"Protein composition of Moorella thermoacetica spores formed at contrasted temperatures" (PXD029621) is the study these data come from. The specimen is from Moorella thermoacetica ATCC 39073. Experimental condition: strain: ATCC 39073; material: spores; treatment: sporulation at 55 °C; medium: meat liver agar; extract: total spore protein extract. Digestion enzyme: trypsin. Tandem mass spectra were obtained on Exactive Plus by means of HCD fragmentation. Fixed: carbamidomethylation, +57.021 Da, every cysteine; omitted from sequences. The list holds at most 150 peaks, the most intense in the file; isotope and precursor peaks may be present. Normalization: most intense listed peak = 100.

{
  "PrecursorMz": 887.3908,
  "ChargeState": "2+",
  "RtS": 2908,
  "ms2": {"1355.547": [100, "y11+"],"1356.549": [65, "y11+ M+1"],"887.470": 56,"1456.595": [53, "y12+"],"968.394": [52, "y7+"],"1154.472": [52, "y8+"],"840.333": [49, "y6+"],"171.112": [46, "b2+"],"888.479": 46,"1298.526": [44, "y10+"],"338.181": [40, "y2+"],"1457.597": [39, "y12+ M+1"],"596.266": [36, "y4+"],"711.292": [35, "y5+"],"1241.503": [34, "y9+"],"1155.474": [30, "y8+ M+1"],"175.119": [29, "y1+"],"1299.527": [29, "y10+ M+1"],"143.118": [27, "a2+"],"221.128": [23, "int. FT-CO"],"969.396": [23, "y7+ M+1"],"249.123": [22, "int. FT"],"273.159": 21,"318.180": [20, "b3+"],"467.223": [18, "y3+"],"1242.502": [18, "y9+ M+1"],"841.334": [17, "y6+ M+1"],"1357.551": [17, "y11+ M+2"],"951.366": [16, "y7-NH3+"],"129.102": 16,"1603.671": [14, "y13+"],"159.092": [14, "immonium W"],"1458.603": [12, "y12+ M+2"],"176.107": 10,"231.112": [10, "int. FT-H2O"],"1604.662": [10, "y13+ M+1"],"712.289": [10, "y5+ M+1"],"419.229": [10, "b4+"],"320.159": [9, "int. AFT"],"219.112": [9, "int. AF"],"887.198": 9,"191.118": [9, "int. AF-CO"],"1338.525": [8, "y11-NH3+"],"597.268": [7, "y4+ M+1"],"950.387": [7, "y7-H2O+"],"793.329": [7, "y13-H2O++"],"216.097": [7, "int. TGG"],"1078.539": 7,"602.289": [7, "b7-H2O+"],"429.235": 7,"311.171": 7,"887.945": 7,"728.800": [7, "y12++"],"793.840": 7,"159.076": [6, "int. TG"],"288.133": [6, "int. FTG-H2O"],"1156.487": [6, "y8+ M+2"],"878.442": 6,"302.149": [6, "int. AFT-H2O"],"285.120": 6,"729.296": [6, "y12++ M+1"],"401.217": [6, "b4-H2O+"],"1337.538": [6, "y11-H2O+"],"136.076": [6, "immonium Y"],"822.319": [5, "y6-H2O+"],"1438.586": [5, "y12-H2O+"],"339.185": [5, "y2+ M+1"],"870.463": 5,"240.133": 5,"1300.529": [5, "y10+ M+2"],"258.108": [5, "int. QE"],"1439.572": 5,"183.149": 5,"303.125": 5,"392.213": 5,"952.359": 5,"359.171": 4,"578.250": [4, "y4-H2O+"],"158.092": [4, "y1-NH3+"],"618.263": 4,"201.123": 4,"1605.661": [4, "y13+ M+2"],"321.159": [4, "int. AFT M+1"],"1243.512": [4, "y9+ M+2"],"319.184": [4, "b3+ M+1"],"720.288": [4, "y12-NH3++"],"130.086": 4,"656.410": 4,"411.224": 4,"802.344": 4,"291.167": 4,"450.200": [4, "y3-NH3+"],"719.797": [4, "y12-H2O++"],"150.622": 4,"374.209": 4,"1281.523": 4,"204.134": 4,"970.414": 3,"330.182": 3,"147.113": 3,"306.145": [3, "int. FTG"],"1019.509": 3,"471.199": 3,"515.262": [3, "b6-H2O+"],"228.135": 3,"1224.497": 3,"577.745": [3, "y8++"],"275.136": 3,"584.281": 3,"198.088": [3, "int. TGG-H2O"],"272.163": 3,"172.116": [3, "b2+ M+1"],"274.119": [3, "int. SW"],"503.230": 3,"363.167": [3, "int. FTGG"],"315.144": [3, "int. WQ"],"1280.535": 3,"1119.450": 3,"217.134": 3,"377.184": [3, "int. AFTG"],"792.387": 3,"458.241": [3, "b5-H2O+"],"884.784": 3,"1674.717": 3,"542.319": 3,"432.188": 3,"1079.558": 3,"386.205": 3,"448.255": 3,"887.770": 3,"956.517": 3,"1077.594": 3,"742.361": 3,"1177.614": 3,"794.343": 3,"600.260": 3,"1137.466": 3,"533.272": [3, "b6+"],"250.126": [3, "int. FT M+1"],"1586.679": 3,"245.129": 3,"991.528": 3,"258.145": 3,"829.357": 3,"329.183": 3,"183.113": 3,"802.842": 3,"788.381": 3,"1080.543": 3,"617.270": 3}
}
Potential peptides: {"VAFTGGSWQEDEEYR": "high"}
Elemental formula: C78H108N20O28; Mass error: +1.6 ppm; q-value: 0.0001; Measured neutral mass: 1772.767 Da; Residues whose order the peaks leave open: V1-A2